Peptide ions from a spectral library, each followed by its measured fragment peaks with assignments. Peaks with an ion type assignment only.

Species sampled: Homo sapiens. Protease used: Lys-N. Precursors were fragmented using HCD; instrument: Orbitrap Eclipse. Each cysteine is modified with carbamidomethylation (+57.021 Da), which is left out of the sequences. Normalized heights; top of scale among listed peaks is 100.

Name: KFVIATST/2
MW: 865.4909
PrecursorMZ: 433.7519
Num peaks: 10
120.065 100 y1
120.081 32 Imm-F
185.129 17 internal-IA
189.087 65 y2-H2O
207.097 49 y2
375.240 22 b3
488.325 24 b4
559.361 37 b5
642.393 37 b6-H2O
660.405 22 b6
Match probability: 0.99

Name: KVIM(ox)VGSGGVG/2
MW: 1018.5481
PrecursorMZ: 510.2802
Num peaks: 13
157.096 9 y2-H2O
175.108 15 y2
322.694 11 b6++
385.713 9 b8-H2O++
424.294 7 b4-CH4SO
488.285 9 b4
587.360 8 b5
644.377 9 b6
679.320 8 y8
781.454 28 b9-CH4SO
817.455 10 a9
845.452 100 b9
891.464 13 y10
Match probability: 0.99